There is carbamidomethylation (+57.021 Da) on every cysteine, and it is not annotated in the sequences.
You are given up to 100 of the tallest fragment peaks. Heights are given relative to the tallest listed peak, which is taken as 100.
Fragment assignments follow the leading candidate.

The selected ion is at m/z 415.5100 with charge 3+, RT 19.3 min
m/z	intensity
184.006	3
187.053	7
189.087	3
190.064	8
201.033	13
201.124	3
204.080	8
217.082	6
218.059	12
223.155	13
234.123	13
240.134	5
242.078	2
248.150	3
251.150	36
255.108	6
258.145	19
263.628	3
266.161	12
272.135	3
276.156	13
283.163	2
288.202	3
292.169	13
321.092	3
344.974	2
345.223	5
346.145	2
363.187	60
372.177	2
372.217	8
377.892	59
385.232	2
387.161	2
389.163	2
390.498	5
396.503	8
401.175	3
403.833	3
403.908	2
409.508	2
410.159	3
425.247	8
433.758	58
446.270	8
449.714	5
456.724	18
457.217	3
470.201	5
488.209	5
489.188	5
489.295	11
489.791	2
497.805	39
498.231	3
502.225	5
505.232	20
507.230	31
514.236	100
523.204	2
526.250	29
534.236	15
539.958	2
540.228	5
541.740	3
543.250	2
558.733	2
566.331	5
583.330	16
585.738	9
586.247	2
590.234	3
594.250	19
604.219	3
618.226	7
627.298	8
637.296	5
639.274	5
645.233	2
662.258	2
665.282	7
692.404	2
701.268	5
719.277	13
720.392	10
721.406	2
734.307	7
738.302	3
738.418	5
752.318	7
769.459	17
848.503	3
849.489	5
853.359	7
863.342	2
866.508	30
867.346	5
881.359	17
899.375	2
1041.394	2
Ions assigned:
276.156 y2 +EK
363.187 y3 +S
526.250 y4 +Y
263.628 y4^2
627.298 y5 +T
456.724 y7^2 +RE
514.236 y8^2 +D
594.250 y9^2 +C
396.503 y9^3
218.059 b2 +GC
489.188 b4 +DR
618.226 b5 +E
719.277 b6 +T
258.145 y2-H2O
505.232 y8-H2O^2
585.738 y9-NH3^2
701.268 b6-H2O
190.064 a2
590.234 a5
409.508 p-H2O^3
401.175 int. DRE
502.225 int. DRET
Putative IDs:
1) GCDRETYSEK, 99%
Modifications: only the fixed ones
Molecular formula: C49H77N15O21S
Monoisotopic mass: 1243.5139 Da
Error: -4.6 ppm
Matched intensity: 36%
Protein match: Calsyntenin-2 (CLSTN2, Q9H4D0)
Organism: Homo sapiens
Precursor neutral mass: 1243.508 Da
Residues the ladder does not order: E9-K10

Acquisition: Sample species: Homo sapiens. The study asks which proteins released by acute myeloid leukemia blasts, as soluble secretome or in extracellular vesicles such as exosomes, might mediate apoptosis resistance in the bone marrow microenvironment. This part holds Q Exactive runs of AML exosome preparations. Recorded for this sample: material: exosomes (extracellular vesicles) from AML blasts; clinical group: acute myeloid leukemia; method: LC-MS/MS, Q Exactive. Protein cleavage by trypsin. The data were collected using HCD fragmentation.